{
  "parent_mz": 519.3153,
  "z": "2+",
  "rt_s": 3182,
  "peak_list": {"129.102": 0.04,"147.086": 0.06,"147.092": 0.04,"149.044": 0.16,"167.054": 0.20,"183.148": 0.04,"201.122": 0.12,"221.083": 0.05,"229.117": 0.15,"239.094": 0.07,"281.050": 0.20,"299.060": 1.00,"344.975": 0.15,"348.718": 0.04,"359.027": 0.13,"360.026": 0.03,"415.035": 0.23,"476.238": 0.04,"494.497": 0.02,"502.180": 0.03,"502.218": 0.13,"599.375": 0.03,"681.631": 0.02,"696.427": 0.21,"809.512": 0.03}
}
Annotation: y5 = 599.375, y6 +P = 696.427, y6²⁺ = 348.718, y7 +L = 809.512, b2 +DL = 229.117, y1-H2O = 129.102, a2 = 201.122
Sequences that fit:
- DLLPPIIEK (good)
Modifications: none | Elemental formula: C49H84N10O14 | Theoretical neutral mass: 1036.6168 Da | Share of listed intensity explained: 19% | Bonds covered: 3 of 8 | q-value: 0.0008 | Protein: Phospho-2-dehydro-3-deoxyheptonate aldolase AroG (aroG, A0R033) | Position in protein: 347-355 | Species: Mycolicibacterium smegmatis | Precursor neutral mass: 1036.616 Da | Residues whose order the peaks leave open: D1-L2, P5-K9

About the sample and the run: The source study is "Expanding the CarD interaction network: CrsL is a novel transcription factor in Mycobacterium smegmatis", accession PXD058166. Biological source: Mycolicibacterium smegmatis. Sample details: material: cells; genotype: CarD-FLAG; treatment: anhydrotetracycline induction; dose: 1 ng/mL anhydrotetracycline; time: stationary phase (24 h); medium: Middlebrook 7H9 with 0.2% glycerol and 0.05% Tween 80; extract: anti-FLAG immunoprecipitation eluate. Digestion enzyme: trypsin. For these measurements the instrument was Orbitrap Fusion Lumos and fragmentation was done by HCD.